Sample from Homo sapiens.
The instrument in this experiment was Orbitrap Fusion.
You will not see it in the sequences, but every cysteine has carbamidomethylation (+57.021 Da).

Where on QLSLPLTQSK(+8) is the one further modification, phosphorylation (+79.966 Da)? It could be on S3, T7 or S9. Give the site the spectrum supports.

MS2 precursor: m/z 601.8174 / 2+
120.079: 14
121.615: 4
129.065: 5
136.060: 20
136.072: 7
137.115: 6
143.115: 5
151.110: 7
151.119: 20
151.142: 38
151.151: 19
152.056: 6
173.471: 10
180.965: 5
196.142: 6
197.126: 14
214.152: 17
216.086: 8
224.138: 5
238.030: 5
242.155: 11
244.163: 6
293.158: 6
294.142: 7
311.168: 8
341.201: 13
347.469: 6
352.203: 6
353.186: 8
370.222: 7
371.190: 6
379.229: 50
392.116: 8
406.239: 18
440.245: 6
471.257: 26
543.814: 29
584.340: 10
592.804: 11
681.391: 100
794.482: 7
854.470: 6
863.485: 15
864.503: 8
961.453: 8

The modification is assigned to S3: QLS(ph)LPLTQSK(+8). The signal assigned to y6^2 at 341.201, y4 at 471.257 and y6 at 681.391 is compatible with S3 and not with T7. Modification at S3 explains y6^2 at 341.201, y4 at 471.257 and y6 at 681.391; modification at S9 does not.

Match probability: 99%
Ions assigned: 681.391 y6 | 471.257 y4 | 214.152 a2 | 863.485 b8-98 | 341.201 y6^2 | 592.804 precursor-18^2 | 242.155 b2 | 584.340 y5 | 392.116 b3-17 | 311.168 b3-98 | 353.186 y3-17 | 864.503 b8-98 isotope | 961.453 b8 | 370.222 y3 | 794.482 y7 | 137.115 y1-18 | 440.245 internal PLTQ | 352.203 y3-18 | 224.138 b2-18